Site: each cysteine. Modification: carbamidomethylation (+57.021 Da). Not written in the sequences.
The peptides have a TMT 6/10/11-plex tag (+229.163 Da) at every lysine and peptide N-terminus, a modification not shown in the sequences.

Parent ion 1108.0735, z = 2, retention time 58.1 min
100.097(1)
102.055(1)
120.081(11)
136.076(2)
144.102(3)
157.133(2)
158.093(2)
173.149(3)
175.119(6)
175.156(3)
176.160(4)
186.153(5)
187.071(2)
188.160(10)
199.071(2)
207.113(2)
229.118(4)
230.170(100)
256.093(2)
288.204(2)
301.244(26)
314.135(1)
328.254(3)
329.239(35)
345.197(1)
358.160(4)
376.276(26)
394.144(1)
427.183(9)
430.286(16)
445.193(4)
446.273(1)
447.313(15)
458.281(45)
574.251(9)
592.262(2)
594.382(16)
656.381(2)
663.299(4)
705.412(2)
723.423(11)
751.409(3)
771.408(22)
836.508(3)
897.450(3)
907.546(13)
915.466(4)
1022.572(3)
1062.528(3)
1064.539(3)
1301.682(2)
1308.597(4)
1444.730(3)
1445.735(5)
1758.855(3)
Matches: {"VEPTDGSFMDAIEFAK": "99%"}
Modifications: only the fixed ones; Calculated monoisotopic mass: 2214.1284 Da; Precursor mass error: +1.8 ppm; Matched intensity: 77%; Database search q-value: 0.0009; Protein match: Hydroxyacid-oxoacid transhydrogenase, mitochondrial (Adhfe1, Q8R0N6); Species: Mus musculus
Annotation:
y1 376.276
y2 447.313
y3 594.382
y4 723.423
y5 836.508
y6 907.546
y7 1022.572
y11 1444.730
b1 329.239
b2 458.281
b4 656.381
b5 771.408
b7 915.466
b8 1062.528
b10 1308.597
y4-H2O 705.412
b7-H2O 897.450
a1 301.244
a2 430.286
DA internal 187.071
PTD internal 314.135
FMD internal 394.144
E immonium 102.055
F immonium 120.081
intact tag 230.170

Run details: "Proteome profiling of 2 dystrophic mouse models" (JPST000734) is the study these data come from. Source species: Mus musculus. Experimental condition: strain: C57BL/6 background; material: tibialis anterior muscle; health: mixed: healthy and Duchenne muscular dystrophy models; multiplexed genotypes: wild type, mdx, mdx52 (3 mice each); fraction: IEF fraction 08. Proteins were proteolysed with trypsin. The spectra come from Q Exactive, and fragmentation was by HCD.